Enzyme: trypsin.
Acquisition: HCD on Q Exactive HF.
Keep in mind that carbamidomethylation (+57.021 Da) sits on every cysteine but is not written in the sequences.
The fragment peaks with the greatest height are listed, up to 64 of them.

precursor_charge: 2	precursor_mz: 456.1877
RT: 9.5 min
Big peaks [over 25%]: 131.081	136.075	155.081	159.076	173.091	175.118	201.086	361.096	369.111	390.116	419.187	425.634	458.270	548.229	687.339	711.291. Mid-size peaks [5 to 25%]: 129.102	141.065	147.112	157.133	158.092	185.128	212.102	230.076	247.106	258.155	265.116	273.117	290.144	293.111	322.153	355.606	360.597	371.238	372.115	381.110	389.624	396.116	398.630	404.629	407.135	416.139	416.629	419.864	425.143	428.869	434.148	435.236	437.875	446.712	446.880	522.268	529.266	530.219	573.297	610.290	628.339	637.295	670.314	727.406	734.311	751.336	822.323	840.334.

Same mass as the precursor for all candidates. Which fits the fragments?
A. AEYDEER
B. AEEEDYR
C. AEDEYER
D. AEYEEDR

D (AEYEEDR). Match counts for b and y ions: 5 for A, 4 for B, 4 for C and 7 for D.

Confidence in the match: 0.99
Peak annotations: 136.08 imm. Y | 158.09 y1-NH3 | 173.09 a2 | 175.12 y1 | 201.09 b2 | 273.12 y2-NH3 | 290.14 y2 | 419.19 y3 | 530.22 y4-H2O | 548.23 y4 | 711.29 y5 | 822.32 y6-H2O | 840.33 y6
Probable second peptide in the scan: GTNDSLM(+15.99)R [z=2] - 159.08 b2 | 322.15 y2 | 435.24 y3 | 522.27 y4 | 637.30 y5 | 751.34 y6